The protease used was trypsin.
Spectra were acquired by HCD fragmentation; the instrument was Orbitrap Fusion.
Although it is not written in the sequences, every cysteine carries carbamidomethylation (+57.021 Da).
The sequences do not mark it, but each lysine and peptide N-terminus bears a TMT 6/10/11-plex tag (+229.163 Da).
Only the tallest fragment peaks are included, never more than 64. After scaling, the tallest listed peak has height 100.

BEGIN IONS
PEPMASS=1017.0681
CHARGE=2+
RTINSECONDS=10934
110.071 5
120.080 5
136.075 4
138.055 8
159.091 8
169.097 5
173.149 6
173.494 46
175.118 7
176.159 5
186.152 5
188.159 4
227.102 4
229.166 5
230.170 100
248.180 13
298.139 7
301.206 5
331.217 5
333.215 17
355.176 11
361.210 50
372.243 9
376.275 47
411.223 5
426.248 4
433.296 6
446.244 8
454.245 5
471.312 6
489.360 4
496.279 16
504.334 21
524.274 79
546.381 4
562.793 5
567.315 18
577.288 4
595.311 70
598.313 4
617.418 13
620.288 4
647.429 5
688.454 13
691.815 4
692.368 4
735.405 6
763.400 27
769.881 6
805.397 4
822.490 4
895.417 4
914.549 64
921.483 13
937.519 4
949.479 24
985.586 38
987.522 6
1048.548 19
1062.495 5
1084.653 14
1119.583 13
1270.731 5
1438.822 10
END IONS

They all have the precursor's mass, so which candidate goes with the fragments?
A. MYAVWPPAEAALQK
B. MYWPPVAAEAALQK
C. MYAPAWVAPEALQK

Answer: C

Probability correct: 99%
Assigned peaks:
- 376.275: y(1)
- 504.334: y(2)
- 617.418: y(3)
- 688.454: y(4)
- 914.549: y(6)
- 985.586: y(7)
- 1084.653: y(8)
- 1270.731: y(9)
- 1438.822: y(11)
- 361.210: b(1)
- 524.274: b(2)
- 595.311: b(3)
- 692.368: b(4)
- 763.400: b(5)
- 949.479: b(6)
- 1048.548: b(7)
- 1119.583: b(8)
- 333.215: a(1)
- 496.279: a(2)
- 567.315: a(3)
- 735.405: a(5)
- 921.483: a(6)
- 169.097: internal AP
- 227.102: internal PE
- 298.139: internal APE
- 355.176: internal PAW
- 411.223: internal PEAL
- 454.245: internal PAWV
- 136.075: immonium Y
- 159.091: immonium W
- 230.170: intact tag